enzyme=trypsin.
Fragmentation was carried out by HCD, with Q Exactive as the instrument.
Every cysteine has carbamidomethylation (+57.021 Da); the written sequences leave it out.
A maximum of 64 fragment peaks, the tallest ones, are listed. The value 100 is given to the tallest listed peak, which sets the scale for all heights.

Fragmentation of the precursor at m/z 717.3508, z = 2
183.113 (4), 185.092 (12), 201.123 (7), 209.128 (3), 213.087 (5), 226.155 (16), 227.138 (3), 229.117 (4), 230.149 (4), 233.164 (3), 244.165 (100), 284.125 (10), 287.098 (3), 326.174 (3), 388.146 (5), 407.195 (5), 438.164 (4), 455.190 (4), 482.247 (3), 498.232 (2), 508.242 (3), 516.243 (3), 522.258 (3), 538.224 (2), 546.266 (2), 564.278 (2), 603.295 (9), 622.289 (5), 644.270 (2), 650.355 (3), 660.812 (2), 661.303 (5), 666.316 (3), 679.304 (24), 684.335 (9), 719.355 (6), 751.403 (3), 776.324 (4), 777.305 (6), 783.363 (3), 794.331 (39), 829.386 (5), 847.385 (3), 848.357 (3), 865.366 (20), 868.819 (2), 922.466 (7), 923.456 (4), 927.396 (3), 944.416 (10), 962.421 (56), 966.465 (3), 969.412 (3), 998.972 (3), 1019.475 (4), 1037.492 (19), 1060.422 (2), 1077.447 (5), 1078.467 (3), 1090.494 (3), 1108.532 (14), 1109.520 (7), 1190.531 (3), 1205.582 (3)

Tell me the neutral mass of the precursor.
A neutral mass of 1432.687 Da follows from (m/z − 1.00728) × 2.

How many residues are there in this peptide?
Number of residues: 13.

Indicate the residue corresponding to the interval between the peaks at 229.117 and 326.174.
gap=97.057; residue=proline (P); residue mass=97.053

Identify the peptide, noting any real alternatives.
1. IDPAS[+27.9949]GNTKYDPK | 90%

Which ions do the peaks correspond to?
201.123: a2
226.155: y2-H2O
227.138: y2-NH3
229.117: b2
244.165: y2
284.125: internal-DPA
287.098: internal-S[+27.9949]GN
326.174: b3
388.146: internal-S[+27.9949]GNT
407.195: internal-KYD
455.190: internal-PAS[+27.9949]GN
508.242: internal-TKYD
522.258: y4
603.295: y11 2+
650.355: y5
660.812: y12 2+
751.403: y6
922.466: y8
1019.475: y9-H2O
1037.492: y9
1108.532: y10
1190.531: b11
1205.582: y11

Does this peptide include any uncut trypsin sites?
Cleavage was missed after K9, for a total of 1.

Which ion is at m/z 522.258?
The ion y4 accounts for m/z 522.258: the last 4 residues (YDPK), charge 1+.